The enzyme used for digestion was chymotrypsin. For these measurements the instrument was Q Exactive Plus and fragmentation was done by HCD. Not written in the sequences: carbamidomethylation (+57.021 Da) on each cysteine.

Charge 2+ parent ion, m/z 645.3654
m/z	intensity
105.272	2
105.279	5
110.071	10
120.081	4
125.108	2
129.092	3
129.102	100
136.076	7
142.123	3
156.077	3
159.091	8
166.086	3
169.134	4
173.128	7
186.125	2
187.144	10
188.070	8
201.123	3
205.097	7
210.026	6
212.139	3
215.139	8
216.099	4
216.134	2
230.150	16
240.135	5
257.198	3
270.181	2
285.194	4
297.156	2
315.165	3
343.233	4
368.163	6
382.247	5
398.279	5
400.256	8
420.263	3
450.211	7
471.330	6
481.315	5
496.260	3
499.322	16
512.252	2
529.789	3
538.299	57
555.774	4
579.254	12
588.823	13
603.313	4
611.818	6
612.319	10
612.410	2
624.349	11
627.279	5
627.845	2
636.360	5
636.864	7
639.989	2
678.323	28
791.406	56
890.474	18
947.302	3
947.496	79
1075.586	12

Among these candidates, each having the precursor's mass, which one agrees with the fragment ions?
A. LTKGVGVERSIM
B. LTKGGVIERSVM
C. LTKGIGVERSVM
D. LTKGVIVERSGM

Option D: LTKGVIVERSGM.

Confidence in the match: 0.99
Assignments: y4 450.211, y5 579.254, y6 678.323, y7 791.406, y8 890.474, y9 947.496, y10 1075.586, y10^2+ 538.299, y11^2+ 588.823, b2 215.139, b3 343.233, b4 400.256, b5 499.322, b6 612.410, y10-NH3^2+ 529.789, b4-H2O 382.247, b5-H2O 481.315, a2 187.144, a5 471.330, precursor-H2O^2+ 636.360, int(KG) 186.125, int(TK-H2O) 212.139, int(TK) 230.150, int(GVI) 270.181, precursor-H2O^2+ 13C 636.864